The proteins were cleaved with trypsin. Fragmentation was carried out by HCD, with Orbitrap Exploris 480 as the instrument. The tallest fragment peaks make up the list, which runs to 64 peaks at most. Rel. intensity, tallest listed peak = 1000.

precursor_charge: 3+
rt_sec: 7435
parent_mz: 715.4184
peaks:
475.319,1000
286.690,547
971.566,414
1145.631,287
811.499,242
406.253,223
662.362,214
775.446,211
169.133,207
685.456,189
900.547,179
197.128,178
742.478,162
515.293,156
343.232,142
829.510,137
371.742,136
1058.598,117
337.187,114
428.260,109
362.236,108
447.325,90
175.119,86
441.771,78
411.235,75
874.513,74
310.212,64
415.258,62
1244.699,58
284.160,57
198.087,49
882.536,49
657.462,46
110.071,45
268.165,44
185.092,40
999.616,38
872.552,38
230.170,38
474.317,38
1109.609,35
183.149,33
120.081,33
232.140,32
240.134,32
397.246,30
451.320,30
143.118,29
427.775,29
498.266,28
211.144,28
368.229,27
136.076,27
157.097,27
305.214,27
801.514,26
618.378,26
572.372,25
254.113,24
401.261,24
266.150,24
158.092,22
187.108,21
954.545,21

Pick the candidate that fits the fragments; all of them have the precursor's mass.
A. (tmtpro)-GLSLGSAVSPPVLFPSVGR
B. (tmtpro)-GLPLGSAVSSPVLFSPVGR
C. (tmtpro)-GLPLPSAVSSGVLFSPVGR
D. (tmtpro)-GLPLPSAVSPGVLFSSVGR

Chosen: B ((tmtpro)-GLPLGSAVSSPVLFSPVGR).

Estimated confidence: near certain
Ion assignments: 120.081: imm F, 157.097: int(VG), 158.092: y1-NH3+, 169.133: int(PV-CO), 175.119: y1+, 183.149: int(LP-CO), 185.092: int(SP), 187.108: int(VS), 197.128: int(PV), 211.144: int(LP), 232.140: y2+, 266.150: int(SPV-H2O), 268.165: int(PLG), 284.160: int(SPV), 305.214: cleaved tag, 310.212: int(PVL), 362.236: b1+, 397.246: int(SPVL), 411.235: y4-NH3+, 428.260: y4+, 447.325: a2+, 475.319: b2+, 498.266: y5-NH3+, 515.293: y5+, 572.372: b3+, 657.462: a4+, 662.362: y6+, 685.456: b4+, 742.478: b5+, 775.446: y7+, 801.514: a6+, 811.499: b6-H2O+, 829.510: b6+, 872.552: a7+, 874.513: y8+, 882.536: b7-H2O+, 900.547: b7+, 954.545: y9-NH3+, 971.566: y9+, 999.616: b8+, 1058.598: y10+, 1145.631: y11+, 1244.699: y12+